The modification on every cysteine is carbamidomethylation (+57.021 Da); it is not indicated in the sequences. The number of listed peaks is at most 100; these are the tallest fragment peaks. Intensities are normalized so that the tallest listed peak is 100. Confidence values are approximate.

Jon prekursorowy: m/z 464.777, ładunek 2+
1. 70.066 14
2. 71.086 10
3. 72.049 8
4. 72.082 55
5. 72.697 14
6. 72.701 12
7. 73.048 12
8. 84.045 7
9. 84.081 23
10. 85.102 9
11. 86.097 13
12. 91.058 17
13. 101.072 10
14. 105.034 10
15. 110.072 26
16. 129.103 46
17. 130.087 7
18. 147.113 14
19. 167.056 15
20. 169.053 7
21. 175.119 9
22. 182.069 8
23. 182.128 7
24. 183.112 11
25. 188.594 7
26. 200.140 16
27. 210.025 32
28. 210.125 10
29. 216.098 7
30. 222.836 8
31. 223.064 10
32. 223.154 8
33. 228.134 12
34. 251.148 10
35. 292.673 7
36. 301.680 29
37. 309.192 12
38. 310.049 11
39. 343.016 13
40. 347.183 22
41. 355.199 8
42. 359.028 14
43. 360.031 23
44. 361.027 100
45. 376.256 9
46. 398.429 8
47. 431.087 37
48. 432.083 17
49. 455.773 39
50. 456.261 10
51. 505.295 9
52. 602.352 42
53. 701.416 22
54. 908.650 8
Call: QVVPEKTK
Confidence: confident, 99%
Not ruled out: none
Chemical formula: C41H73N11O13; Theoretical neutral mass: 927.5389 Da; Intensity explained: 43%; Bonds covered: 5 of 7; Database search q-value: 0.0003
Ions assigned:
70.066 → imm. P
72.082 → imm. V
84.045 → imm. E-H2O
84.081 → imm. K-NH3
101.072 → a1
129.103 → y1-H2O
130.087 → y1-NH3
147.113 → y1
200.140 → a2
210.125 → b2-H2O
228.134 → b2
292.673 → y5-H2O++
301.680 → y5++
309.192 → b3-H2O
355.199 → int. PEK
376.256 → y3
455.773 → precursor-H2O++
456.261 → precursor-NH3++
505.295 → y4
602.352 → y5
701.416 → y6

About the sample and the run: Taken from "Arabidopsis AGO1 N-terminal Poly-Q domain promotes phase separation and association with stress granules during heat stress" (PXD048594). Origin (species): Arabidopsis thaliana. Recorded for this sample: material: seedlings, GFP immunoprecipitate. Enzyme: trypsin. Note that the instrument was Q Exactive Plus.